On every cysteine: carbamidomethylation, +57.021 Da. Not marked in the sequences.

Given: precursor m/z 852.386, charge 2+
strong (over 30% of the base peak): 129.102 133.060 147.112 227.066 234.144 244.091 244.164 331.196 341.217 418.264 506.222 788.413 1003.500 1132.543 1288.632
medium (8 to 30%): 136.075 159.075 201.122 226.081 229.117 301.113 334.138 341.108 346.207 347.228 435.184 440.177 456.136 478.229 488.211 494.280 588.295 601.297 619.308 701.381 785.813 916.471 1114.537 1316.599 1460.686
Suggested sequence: DQGDGVESQSLQESPK 99%
Elemental formula: C68H110N20O31
Bond coverage: 12 of 15
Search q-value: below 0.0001
From protein: Golgin A2 (GOLGA2, A0A671V0P9)
Position in protein: 758-773
Precursor neutral mass: 1702.757 Da
Ion assignments: y1-H2O at 129.10; y1 at 147.11; internal-SL at 201.12; b2-H2O at 226.08; b2-NH3 at 227.07; internal-VE at 229.12; b2 at 244.09; y2 at 244.16; b3 at 301.11; y3 at 331.20; b5-NH3 at 456.14; y5 at 588.30; y6 at 701.38; y7 at 788.41; y8 at 916.47; y9 at 1003.50; y10-H2O at 1114.54; y10 at 1132.54; y12 at 1288.63; y14 at 1460.69

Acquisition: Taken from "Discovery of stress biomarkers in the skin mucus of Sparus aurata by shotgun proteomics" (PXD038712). Sample organism: Sparus aurata. Recorded for this sample: material: skin mucus; treatment: hypoxia. Digested with trypsin. Analysis was carried out on Q Exactive.